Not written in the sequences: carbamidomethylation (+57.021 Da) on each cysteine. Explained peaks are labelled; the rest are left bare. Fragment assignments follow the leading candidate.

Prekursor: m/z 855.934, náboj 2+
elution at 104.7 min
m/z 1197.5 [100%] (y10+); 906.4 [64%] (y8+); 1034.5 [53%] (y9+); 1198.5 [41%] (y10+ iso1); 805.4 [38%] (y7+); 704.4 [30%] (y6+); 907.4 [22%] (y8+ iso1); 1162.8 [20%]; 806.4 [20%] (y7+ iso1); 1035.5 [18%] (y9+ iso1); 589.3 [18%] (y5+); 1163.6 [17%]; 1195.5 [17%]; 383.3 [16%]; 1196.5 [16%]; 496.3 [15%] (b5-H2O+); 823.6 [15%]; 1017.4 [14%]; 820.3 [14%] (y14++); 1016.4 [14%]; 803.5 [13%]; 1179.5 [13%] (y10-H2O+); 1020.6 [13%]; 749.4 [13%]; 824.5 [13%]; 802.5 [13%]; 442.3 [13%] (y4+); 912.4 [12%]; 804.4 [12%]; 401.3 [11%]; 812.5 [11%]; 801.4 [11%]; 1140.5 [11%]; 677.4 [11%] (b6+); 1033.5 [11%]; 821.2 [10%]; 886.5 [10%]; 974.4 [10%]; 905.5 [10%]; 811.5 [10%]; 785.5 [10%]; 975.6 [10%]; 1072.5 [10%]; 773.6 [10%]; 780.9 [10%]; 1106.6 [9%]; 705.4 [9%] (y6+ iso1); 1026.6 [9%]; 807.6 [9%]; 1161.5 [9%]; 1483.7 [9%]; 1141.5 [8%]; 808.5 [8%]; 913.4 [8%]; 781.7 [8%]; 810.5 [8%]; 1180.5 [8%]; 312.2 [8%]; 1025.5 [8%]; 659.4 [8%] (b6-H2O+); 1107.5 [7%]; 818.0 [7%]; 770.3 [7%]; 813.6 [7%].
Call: AIDTIYQTTDFSGIR[Label:13C(6)15N(4)] (confident, 99%)
Theoretical neutral mass: 1709.8500 Da; Backbone bonds with an ion: 8 of 14; Source protein: Disintegrin and metalloproteinase domain-containing protein 10 (ADAM10, O14672); Residues: 252-266; Organism: Homo sapiens; Neutral mass: 1709.853 Da

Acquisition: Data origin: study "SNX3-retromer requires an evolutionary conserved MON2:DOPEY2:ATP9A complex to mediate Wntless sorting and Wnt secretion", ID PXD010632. Organism(s): Homo sapiens. Sample conditions: strain: RPE-1; material: cell lysate; extract: GFP nanotrap immunoprecipitation; silac channels: GFP (light), GFP-SNX3 (medium), GFP-SNX12 (heavy). The peptides result from digestion with trypsin. The fragmentation method was CID, and the measurements were made on LTQ Orbitrap Velos. Low-resolution MS/MS; allow 0.5 m/z on fragment masses.